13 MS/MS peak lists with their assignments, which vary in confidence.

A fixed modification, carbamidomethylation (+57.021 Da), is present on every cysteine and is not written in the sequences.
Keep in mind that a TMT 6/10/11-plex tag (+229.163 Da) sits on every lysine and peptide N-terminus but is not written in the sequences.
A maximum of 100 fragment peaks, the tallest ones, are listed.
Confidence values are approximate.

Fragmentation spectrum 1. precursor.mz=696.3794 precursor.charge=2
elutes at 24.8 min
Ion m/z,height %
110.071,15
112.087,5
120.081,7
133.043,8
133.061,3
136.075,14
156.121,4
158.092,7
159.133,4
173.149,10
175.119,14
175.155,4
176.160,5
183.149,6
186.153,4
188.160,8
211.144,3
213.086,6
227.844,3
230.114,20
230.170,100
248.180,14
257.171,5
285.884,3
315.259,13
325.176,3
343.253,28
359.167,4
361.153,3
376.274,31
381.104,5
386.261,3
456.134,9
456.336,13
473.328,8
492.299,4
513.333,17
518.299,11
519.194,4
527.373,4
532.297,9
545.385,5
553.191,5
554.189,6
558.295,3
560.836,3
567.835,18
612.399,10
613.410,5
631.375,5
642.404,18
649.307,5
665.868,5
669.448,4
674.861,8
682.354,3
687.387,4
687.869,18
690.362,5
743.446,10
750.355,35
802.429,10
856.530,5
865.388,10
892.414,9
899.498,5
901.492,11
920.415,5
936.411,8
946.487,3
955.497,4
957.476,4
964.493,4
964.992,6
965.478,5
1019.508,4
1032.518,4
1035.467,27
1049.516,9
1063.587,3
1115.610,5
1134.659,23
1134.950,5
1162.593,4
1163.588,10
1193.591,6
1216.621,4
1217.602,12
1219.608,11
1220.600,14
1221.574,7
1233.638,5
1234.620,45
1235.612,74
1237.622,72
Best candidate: LIAN[Deamidated]TLCNSR
Conf.: 0.99
Could also be: n/a
Protein match: Factor VII-activating protease (HABP2, Q14520)
Residues: 471-480
Stretches of unproven order: C7-S9
Annotated peaks: R-NH3 immonium = 112.087 | C(cam) immonium = 133.043 | y1-NH3 = 158.092 | y1 = 175.119 | tag ion = 230.170 | a1 = 315.259 | b1 = 343.253 | y3-NH3 = 359.167 | b2 = 456.336 | y4-NH3 = 519.194 | b3 = 527.373 | b4 = 642.404 | y5 = 649.307 | parent-NH3^2 = 687.869 | b5 = 743.446 | y6 = 750.355 | b6 = 856.530 | y7 = 865.388 | y8 = 936.411

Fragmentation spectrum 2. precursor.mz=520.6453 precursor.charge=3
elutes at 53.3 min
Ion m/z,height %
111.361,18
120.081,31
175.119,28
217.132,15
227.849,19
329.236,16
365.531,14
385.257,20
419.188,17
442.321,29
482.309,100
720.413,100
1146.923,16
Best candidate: VLYDPFLPPLR with an M+1 precursor
Conf.: 0.99
Could also be: n/a
Protein match: Carbonic anhydrase-related protein 11 (CA11, O75493)
Residues: 78-88
Stretches of unproven order: Y3-D4, P5-L7, P9-L10
Annotated peaks: F immonium = 120.081 | y1 = 175.119 | b1 = 329.236 | y3 = 385.257 | b2 = 442.321 | y4 = 482.309 | b4 = 720.413

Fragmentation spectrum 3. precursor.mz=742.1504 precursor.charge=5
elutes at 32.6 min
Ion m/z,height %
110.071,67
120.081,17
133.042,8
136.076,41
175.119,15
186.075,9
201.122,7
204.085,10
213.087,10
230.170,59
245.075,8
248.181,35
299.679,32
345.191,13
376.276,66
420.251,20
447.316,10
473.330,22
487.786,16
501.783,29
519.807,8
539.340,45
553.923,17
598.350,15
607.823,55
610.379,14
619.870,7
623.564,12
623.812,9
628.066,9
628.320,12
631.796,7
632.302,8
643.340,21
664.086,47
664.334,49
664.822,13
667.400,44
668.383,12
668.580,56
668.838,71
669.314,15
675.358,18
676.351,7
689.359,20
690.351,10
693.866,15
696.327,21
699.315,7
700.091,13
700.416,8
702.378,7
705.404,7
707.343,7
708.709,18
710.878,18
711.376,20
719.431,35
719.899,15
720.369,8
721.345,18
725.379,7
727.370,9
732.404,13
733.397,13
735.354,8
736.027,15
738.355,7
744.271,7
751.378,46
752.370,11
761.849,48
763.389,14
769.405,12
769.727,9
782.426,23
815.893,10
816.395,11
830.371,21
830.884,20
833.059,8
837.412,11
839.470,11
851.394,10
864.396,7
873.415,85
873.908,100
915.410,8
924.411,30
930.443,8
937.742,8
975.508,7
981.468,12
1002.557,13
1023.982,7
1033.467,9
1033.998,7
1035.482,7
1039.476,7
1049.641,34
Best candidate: RPDIQYPDATDEDITSHMESEELNGAYK and an aluminium ion in place of three protons (+23.958 Da), position not fixed by the fragments
Conf.: 0.90
Could also be: n/a
Protein match: Osteopontin (SPP1, P10451)
Residues: 176-203
Annotated peaks: H immonium = 110.071 | Y immonium = 136.076 | tag ion = 230.170 | b3^2 = 299.679 | y1 = 376.276 | b5^2 = 420.251 | b6^2 = 501.783 | y2 = 539.340 | b3 = 598.350 | b8^2 = 607.823 | y3 = 610.379 | y9^2 = 632.302 | b9^2 = 643.340 | y4 = 667.400 | b10^2 = 693.866 | b11^2 = 751.378 | b12^2 = 815.893 | b12^2 isotope = 816.395 | y12^2 = 830.884 | b13^2 = 873.415 | y15^2 = 981.468 | b6 = 1002.557

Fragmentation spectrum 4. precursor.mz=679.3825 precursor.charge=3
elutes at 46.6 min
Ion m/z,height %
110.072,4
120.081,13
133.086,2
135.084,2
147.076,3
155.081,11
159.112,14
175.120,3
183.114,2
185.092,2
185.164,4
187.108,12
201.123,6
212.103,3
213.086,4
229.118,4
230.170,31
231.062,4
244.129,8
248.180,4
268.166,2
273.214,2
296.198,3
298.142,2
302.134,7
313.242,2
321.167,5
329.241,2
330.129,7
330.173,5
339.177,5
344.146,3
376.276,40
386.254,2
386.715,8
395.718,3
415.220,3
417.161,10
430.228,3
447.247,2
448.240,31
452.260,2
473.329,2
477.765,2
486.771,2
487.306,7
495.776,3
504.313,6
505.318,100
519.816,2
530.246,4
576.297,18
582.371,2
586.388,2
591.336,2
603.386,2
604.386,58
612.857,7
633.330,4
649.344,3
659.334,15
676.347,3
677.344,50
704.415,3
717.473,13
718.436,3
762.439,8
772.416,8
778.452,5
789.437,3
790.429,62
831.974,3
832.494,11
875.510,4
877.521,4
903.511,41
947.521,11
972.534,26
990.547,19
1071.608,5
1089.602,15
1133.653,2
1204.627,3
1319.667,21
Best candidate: W[Dioxidation]QTLLSVDDLVEK
Conf.: 0.90
Could also be: n/a
Protein match: N-acetylglucosamine-6-sulfatase (GNS, P15586)
Residues: 293-305
Stretches of unproven order: none
Annotated peaks: int. SV-CO = 159.112 | int. LS-H2O = 183.114 | int. SV = 187.108 | int. LS = 201.123 | int. DL = 229.118 | tag ion = 230.170 | int. DD = 231.062 | int. SVD = 302.134 | int. VDD = 330.129 | int. DDL = 344.146 | y1 = 376.276 | int. LSVD = 415.220 | int. SVDD = 417.161 | b1 = 448.240 | y2-H2O = 487.306 | y2 = 505.318 | b2 = 576.297 | y3 = 604.386 | a3 = 649.344 | b3-H2O = 659.334 | b3 = 677.344 | y4 = 717.473 | a4 = 762.439 | b4-H2O = 772.416 | b4 = 790.429 | y5 = 832.494 | b5 = 903.511 | y6 = 947.521 | b6-H2O = 972.534 | b6 = 990.547 | b7-H2O = 1071.608 | b7 = 1089.602 | b8 = 1204.627 | b9 = 1319.667

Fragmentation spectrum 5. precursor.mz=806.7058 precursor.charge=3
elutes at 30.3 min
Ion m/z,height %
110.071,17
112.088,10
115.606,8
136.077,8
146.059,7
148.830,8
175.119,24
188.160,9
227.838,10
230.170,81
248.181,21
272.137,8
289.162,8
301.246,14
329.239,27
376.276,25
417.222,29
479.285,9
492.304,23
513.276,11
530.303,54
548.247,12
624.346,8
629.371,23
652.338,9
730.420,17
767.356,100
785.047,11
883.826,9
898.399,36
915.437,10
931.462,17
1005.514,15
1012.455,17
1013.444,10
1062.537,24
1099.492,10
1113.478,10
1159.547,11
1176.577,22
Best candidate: VYCDMNTENGGW[Dioxidation]TVIQNR
Conf.: 0.90
Could also be: n/a
Protein match: Fibrinogen beta chain (FGB, P02675)
Residues: 268-285
Stretches of unproven order: G11-W12
Annotated peaks: R-NH3 immonium = 112.088 | Y immonium = 136.077 | y1 = 175.119 | tag ion = 230.170 | y2-NH3 = 272.137 | y2 = 289.162 | a1 = 301.246 | b1 = 329.239 | y3 = 417.222 | b2 = 492.304 | y4-NH3 = 513.276 | y4 = 530.303 | a3 = 624.346 | y5 = 629.371 | b3 = 652.338 | y6 = 730.420 | b4 = 767.356 | b5 = 898.399 | y7-NH3 = 931.462 | y8 = 1005.514 | b6 = 1012.455 | y9 = 1062.537 | b7 = 1113.478 | y10-NH3 = 1159.547 | y10 = 1176.577

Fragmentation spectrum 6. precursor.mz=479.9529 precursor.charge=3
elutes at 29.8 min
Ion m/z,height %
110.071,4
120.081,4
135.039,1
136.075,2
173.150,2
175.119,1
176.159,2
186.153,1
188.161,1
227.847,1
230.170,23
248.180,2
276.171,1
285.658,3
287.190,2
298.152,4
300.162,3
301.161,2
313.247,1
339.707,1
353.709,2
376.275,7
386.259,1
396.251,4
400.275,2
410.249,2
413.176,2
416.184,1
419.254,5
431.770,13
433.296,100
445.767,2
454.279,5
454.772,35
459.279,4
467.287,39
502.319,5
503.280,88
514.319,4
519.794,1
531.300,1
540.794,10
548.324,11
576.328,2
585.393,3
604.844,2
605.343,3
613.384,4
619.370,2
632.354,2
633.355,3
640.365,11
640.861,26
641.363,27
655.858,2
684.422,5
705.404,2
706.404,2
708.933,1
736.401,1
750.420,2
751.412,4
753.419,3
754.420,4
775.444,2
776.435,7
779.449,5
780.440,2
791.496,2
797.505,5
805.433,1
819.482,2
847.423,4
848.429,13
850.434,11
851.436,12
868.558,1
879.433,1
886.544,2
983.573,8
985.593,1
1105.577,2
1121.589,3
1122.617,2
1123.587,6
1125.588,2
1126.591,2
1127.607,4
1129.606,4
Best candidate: GLNVAEVQK with a sodium ion in place of a proton (+21.982 Da); the site is not settled
Conf.: 0.40
Could also be: n/a
Annotated peaks: tag ion = 230.170 | b1 = 287.190 | y1 = 376.275 | b2 = 400.275 | b3 = 514.319 | y7^2 = 519.794 | y8^2 = 576.328 | y3-H2O = 585.393 | b4 = 613.384 | b5 = 684.422 | y4 = 754.420

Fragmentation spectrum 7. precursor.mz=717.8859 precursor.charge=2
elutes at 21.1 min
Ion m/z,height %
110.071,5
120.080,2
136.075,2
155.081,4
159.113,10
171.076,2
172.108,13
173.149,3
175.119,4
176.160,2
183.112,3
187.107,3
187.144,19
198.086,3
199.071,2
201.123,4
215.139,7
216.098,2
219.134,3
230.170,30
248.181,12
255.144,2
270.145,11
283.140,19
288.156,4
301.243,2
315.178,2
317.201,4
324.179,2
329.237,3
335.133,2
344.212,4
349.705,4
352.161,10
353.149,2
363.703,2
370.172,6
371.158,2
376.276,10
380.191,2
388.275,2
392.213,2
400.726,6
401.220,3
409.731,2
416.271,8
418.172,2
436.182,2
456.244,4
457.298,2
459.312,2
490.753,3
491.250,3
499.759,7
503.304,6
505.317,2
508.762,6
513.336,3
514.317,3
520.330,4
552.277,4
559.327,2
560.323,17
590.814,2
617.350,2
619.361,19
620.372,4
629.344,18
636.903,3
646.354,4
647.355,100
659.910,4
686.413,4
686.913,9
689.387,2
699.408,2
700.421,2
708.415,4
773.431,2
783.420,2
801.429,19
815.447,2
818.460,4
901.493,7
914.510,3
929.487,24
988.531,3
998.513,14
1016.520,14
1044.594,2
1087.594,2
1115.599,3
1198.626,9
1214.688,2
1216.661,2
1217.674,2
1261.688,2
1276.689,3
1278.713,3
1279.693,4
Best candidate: SVSGSPGQSVTIS
Conf.: 0.99
Could also be: n/a
Specificity: one end was not made by the enzyme
Stretches of unproven order: P6-G7, I12-S13
Annotated peaks: y2-H2O = 201.123 | y2 = 219.134 | tag ion = 230.170 | int. SVT-H2O = 270.145 | int. PGQ = 283.140 | int. SVT = 288.156 | b1 = 317.201 | int. SPGQ = 370.172 | a2 = 388.275 | b2 = 416.271 | b3 = 503.304 | b4 = 560.323 | a5 = 619.361 | b5-H2O = 629.344 | b5 = 647.355 | a7 = 773.431 | b7-H2O = 783.420 | b7 = 801.429 | a8 = 901.493 | b8 = 929.487 | a9 = 988.531 | b9-H2O = 998.513 | b9 = 1016.520 | a10 = 1087.594 | b10 = 1115.599 | b11-H2O = 1198.626

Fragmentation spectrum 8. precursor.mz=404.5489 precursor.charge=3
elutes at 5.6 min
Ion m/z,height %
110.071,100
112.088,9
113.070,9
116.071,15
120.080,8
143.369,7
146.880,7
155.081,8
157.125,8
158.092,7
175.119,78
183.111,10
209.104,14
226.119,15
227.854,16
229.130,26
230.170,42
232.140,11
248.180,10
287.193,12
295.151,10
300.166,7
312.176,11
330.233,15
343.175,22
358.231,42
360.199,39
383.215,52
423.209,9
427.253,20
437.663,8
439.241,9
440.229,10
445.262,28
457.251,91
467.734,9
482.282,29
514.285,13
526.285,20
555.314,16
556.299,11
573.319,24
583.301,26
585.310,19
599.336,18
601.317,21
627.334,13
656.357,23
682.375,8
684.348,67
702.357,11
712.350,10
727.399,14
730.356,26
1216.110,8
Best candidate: GASQ[Ammonia-loss]AGAPQGR
Conf.: 0.65
Could also be: n/a
Annotated peaks: R-NH3 immonium = 112.088 | y1-NH3 = 158.092 | y1 = 175.119 | int. PQ = 226.119 | y4^2 = 229.130 | tag ion = 230.170 | y2 = 232.140 | b1 = 287.193 | a2 = 330.233 | y3-NH3 = 343.175 | b2 = 358.231 | y3 = 360.199 | b3-H2O = 427.253 | y4-H2O = 439.241 | y4-NH3 = 440.229 | b3 = 445.262 | y4 = 457.251 | b4 = 556.299 | y6 = 585.310 | a5 = 599.336 | b5 = 627.334 | y7 = 656.357 | b6 = 684.348

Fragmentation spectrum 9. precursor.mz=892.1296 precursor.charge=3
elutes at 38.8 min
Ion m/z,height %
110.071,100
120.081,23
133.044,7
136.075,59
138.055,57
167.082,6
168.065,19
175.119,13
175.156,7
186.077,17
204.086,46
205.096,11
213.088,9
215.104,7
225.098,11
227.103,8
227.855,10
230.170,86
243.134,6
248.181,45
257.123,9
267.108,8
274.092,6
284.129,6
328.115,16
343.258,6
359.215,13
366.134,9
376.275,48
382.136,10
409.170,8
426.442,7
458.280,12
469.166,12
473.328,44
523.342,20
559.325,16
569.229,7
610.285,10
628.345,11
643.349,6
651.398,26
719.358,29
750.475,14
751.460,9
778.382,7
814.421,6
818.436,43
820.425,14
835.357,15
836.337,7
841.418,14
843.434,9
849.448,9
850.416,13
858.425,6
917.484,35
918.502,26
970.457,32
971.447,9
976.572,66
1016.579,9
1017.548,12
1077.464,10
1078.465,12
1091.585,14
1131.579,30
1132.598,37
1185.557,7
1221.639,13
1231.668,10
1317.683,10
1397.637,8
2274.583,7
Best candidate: EVTCVVVDVSHEDPEVQFK
Conf.: 0.99
Could also be: n/a
Protein match: Immunoglobulin heavy constant gamma 3 (IGHG3, P01860)
Residues: 188-206
Specificity: one end was not made by the enzyme
Stretches of unproven order: V9-S10, H11-E12, P14-E15
Annotated peaks: H immonium = 110.071 | F immonium = 120.081 | C(cam) immonium = 133.044 | tag ion = 230.170 | b1 = 359.215 | y1 = 376.275 | int. HED = 382.136 | b2 = 458.280 | int. SHED = 469.166 | y2 = 523.342 | b3 = 559.325 | y3 = 651.398 | b4 = 719.358 | y4 = 750.475 | b5 = 818.436 | b6 = 917.484 | y6 = 976.572 | b7 = 1016.579 | y7 = 1091.585 | b8 = 1131.579 | b10 = 1317.683

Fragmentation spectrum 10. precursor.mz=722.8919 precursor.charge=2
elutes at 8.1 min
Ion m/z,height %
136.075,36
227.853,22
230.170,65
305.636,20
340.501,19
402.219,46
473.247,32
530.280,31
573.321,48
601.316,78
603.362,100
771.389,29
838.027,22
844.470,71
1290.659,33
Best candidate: GDAGAP[Oxidation]GAP[Oxidation]GGK
Conf.: 0.75
Could also be: n/a
Annotated peaks: tag ion = 230.170 | b2 = 402.219 | b3 = 473.247 | b4 = 530.280 | a5 = 573.321 | b5 = 601.316 | y4 = 603.362 | b7 = 771.389 | y7 = 844.470

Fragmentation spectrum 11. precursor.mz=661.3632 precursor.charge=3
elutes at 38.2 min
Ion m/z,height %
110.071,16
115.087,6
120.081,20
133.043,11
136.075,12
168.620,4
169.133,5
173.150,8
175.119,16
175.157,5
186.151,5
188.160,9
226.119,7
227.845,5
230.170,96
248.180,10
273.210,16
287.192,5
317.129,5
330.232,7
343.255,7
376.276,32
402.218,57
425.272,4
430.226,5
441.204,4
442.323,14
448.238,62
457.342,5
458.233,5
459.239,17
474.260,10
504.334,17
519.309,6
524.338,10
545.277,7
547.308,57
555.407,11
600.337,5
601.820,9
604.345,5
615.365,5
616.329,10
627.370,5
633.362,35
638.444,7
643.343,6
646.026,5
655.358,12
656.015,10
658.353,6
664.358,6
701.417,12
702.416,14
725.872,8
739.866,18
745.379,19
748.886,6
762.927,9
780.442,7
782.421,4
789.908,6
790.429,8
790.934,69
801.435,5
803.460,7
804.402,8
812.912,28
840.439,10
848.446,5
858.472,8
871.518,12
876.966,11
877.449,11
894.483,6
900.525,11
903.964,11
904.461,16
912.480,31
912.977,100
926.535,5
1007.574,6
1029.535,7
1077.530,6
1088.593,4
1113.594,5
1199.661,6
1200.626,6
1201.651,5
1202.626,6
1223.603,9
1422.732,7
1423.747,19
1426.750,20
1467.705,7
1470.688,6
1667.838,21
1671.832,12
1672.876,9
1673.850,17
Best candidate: no reliable match

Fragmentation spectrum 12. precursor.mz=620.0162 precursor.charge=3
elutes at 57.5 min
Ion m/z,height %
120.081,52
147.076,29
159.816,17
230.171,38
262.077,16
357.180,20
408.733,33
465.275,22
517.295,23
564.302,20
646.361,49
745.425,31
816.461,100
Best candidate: VTSEVALAEILGADLQ
Conf.: 0.90
Could also be: n/a
Protein match: Retinol-binding protein 3 (RBP3, P10745)
Residues: 975-990
Specificity: one end was not made by the enzyme
Stretches of unproven order: V1-E4, L7-L15
Annotated peaks: y1 = 147.076 | tag ion = 230.171 | y3-H2O = 357.180 | b4 = 646.361 | b5 = 745.425 | b6 = 816.461

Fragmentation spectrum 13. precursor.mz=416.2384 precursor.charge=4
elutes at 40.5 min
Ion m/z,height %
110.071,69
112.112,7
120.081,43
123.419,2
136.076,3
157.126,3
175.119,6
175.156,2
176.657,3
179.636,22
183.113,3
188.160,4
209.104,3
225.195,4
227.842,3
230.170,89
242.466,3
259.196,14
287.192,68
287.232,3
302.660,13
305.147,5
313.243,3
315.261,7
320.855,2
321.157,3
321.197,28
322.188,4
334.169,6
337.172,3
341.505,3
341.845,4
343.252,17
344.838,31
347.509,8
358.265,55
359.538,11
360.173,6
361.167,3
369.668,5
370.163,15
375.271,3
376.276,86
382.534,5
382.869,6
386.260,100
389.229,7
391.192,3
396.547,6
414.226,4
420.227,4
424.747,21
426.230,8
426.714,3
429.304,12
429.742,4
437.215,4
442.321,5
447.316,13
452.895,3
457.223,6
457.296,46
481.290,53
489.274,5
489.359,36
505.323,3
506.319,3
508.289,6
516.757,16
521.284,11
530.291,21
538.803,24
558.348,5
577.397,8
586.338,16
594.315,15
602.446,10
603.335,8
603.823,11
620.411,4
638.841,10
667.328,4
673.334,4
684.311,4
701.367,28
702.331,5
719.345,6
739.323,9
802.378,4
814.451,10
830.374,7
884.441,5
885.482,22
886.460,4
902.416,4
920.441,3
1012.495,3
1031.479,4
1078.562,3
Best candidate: no reliable match

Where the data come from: Organism of origin: Homo sapiens. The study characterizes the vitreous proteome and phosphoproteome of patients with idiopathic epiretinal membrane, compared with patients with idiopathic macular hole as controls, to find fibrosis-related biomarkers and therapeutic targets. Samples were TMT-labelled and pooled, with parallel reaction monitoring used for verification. Sample conditions: material: vitreous humor. Proteins were digested with trypsin. Instrument = Orbitrap Exploris 480; fragmentation = HCD.